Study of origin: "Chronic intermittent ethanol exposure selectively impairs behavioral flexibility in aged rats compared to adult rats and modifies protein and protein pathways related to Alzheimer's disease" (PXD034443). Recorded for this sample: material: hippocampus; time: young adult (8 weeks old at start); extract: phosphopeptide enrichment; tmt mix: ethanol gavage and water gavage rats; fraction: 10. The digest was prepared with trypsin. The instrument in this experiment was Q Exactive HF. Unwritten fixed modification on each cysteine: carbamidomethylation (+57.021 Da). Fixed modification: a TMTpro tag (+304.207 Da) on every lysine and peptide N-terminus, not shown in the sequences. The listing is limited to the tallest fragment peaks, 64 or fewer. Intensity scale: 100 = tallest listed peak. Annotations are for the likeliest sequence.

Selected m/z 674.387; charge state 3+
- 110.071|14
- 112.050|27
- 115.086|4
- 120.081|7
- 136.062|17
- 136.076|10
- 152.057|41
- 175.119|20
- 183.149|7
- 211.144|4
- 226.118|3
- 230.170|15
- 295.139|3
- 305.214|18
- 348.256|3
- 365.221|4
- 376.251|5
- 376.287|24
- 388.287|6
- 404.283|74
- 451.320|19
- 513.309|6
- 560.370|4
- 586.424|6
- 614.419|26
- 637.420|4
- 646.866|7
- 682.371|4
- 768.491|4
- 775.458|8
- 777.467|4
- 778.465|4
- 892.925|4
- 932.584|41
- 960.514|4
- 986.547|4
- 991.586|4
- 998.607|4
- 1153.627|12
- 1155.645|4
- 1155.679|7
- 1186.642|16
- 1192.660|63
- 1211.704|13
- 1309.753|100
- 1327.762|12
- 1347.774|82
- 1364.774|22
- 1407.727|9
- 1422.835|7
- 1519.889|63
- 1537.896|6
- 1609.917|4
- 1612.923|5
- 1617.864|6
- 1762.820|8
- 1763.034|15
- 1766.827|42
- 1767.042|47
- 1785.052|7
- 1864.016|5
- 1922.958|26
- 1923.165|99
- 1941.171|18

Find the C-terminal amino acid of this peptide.
R (arginine).

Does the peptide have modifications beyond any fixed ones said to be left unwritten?
Yes, it bears phosphorylation on S8.

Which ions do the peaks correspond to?
y1 at 175.119; intact tag at 305.214; internal PLPG at 365.221; a1 at 376.287; b1 at 404.283; a3 at 586.424; b3 at 614.419; b5 at 768.491; y5 at 932.584; b8-H3PO4 at 991.586; y8-H3PO4 at 1155.679; y10-H3PO4 at 1309.753; y10 at 1407.727; y11-H3PO4 at 1422.835; y12-H3PO4 at 1519.889; y12 at 1617.864

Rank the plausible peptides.
VPLPGPGS(+79.97)PEVKR
How sure: 99%